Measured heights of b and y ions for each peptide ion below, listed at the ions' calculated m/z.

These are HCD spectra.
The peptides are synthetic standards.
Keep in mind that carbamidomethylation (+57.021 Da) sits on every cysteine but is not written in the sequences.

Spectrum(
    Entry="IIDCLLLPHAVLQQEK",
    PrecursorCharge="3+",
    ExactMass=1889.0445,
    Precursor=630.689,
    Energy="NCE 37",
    ions=[
    (147.113, 160, "y1"),
    (227.175, 460, "b2"),
    (276.155, 120, "y2"),
    (323.182, 20, "y5 2+"),
    (342.202, 100, "b3"),
    (404.214, 140, "y3"),
    (476.764, 330, "y8 2+"),
    (502.233, 470, "b4"),
    (525.291, 360, "y9 2+"),
    (532.273, 150, "y4"),
    (581.833, 50, "y10 2+"),
    (615.317, 100, "b5"),
    (638.375, 20, "y11 2+"),
    (645.357, 340, "y5"),
    (694.917, 20, "y12 2+"),
    (728.401, 30, "b6"),
    (744.425, 210, "y6"),
    (774.932, 20, "y13 2+"),
    (815.462, 440, "y7"),
    (832.445, 30, "y14 2+"),
    (952.521, 220, "y8"),
    (1049.574, 999, "y9"),
    (1146.634, 10, "b10"),
    (1162.658, 140, "y10"),
    (1275.742, 60, "y11"),
    (1388.826, 30, "y12")
]
)

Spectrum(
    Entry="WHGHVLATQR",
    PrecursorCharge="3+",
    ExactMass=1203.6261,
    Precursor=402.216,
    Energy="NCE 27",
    ions=[
    (159.092, 360, "immonium W"),
    (175.119, 80, "y1"),
    (202.616, 10, "y3 2+"),
    (259.617, 80, "b4 2+"),
    (294.677, 20, "y5 2+"),
    (303.178, 50, "y2"),
    (309.151, 90, "b5 2+"),
    (324.146, 120, "b2"),
    (365.693, 60, "b6 2+"),
    (381.167, 30, "b3"),
    (401.211, 20, "b7 2+"),
    (404.225, 290, "y3"),
    (412.741, 60, "y7 2+"),
    (441.251, 130, "y8 2+"),
    (475.262, 999, "y4"),
    (509.781, 370, "y9 2+"),
    (518.226, 350, "b4"),
    (588.346, 619, "y5"),
    (617.294, 170, "b5"),
    (687.415, 130, "y6"),
    (824.474, 50, "y7"),
    (881.495, 30, "y8")
]
)

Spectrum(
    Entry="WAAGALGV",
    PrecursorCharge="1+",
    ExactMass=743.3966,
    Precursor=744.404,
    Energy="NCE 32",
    ions=[
    (118.086, 20, "y1"),
    (175.108, 120, "y2"),
    (258.124, 599, "b2"),
    (288.192, 320, "y3"),
    (329.161, 230, "b3"),
    (359.229, 50, "y4"),
    (386.182, 649, "b4"),
    (416.250, 60, "y5"),
    (457.219, 999, "b5"),
    (487.287, 130, "y6"),
    (558.325, 40, "y7"),
    (570.303, 569, "b6"),
    (627.325, 140, "b7")
]
)

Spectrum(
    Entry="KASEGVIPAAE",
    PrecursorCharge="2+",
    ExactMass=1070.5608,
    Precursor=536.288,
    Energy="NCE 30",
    ions=[
    (148.060, 529, "y1"),
    (200.139, 130, "b2"),
    (219.098, 480, "y2"),
    (287.171, 40, "b3"),
    (290.135, 40, "y3"),
    (387.187, 829, "y4"),
    (391.724, 220, "b8 2+"),
    (416.214, 50, "b4"),
    (427.243, 50, "b9 2+"),
    (473.235, 20, "b5"),
    (500.271, 80, "y5"),
    (572.304, 220, "b6"),
    (685.388, 999, "b7"),
    (853.478, 529, "b9"),
    (924.515, 290, "b10")
]
)

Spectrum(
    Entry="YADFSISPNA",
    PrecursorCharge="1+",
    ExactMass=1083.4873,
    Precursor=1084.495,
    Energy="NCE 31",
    ions=[
    (204.098, 200, "y2"),
    (235.108, 280, "b2"),
    (301.151, 999, "y3"),
    (350.135, 939, "b3"),
    (388.183, 839, "y4"),
    (584.235, 270, "b5"),
    (784.351, 120, "b7")
]
)

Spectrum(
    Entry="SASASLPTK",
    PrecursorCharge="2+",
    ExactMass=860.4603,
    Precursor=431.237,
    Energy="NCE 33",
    ions=[
    (147.113, 260, "y1"),
    (159.076, 440, "b2"),
    (246.108, 130, "b3"),
    (248.160, 130, "y2"),
    (345.213, 999, "y3"),
    (458.297, 90, "y4"),
    (545.329, 200, "y5"),
    (616.366, 160, "y6"),
    (703.398, 450, "y7"),
    (774.436, 20, "y8")
]
)

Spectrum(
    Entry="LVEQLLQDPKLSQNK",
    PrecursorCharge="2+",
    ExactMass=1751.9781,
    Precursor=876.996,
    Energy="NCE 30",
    ions=[
    (213.160, 590, "b2"),
    (342.202, 999, "b3"),
    (389.214, 106, "y3"),
    (470.261, 136, "b4"),
    (583.345, 76, "b5"),
    (696.429, 76, "b6"),
    (706.399, 106, "y12 2+"),
    (770.920, 212, "y13 2+"),
    (803.944, 76, "b14 2+"),
    (814.478, 91, "y7"),
    (820.454, 45, "y14 2+"),
    (1057.564, 272, "y9"),
    (1364.778, 45, "b12"),
    (1411.790, 61, "y12"),
    (1540.833, 76, "y13")
]
)

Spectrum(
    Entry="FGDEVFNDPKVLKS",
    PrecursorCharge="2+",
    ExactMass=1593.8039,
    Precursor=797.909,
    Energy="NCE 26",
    ions=[
    (205.097, 65, "b2"),
    (234.145, 413, "y2"),
    (320.124, 261, "b3"),
    (347.229, 217, "y3"),
    (446.297, 87, "y4"),
    (449.167, 434, "b4"),
    (524.295, 22, "y9 2+"),
    (548.235, 348, "b5"),
    (573.830, 43, "y10 2+"),
    (624.798, 22, "b11 2+"),
    (638.351, 109, "y11 2+"),
    (671.445, 999, "y6"),
    (695.304, 87, "b6"),
    (695.864, 109, "y12 2+"),
    (724.375, 109, "y13 2+"),
    (745.388, 217, "b13 2+"),
    (786.472, 109, "y7"),
    (809.346, 43, "b7"),
    (900.515, 217, "y8"),
    (924.373, 369, "b8"),
    (1047.583, 608, "y9"),
    (1146.652, 152, "y10"),
    (1149.521, 43, "b10"),
    (1248.589, 130, "b11"),
    (1275.694, 22, "y11"),
    (1361.674, 217, "b12")
]
)

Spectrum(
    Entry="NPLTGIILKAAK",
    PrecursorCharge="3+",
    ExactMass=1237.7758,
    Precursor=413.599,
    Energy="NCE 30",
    ions=[
    (147.113, 170, "y1"),
    (209.145, 30, "y4 2+"),
    (212.103, 70, "b2"),
    (218.150, 80, "y2"),
    (265.687, 120, "y5 2+"),
    (289.187, 310, "y3"),
    (322.229, 200, "y6 2+"),
    (325.187, 100, "b3"),
    (378.771, 160, "y7 2+"),
    (407.281, 490, "y8 2+"),
    (417.282, 330, "y4"),
    (457.805, 999, "y9 2+"),
    (514.347, 120, "y10 2+"),
    (530.366, 649, "y5"),
    (562.874, 50, "y11 2+"),
    (596.340, 50, "b6"),
    (643.450, 490, "y6"),
    (756.534, 50, "y7"),
    (813.556, 220, "y8"),
    (914.603, 120, "y9")
]
)

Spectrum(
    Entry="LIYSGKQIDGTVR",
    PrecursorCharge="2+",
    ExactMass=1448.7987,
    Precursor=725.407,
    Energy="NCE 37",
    ions=[
    (175.119, 649, "y1"),
    (227.175, 420, "b2"),
    (432.257, 999, "y4"),
    (487.275, 140, "y9 2+"),
    (530.791, 100, "y10 2+"),
    (547.283, 330, "y5"),
    (612.323, 210, "y11 2+"),
    (660.367, 340, "y6"),
    (788.426, 490, "y7"),
    (916.521, 180, "y8"),
    (973.543, 230, "y9"),
    (1060.575, 529, "y10"),
    (1223.638, 460, "y11")
]
)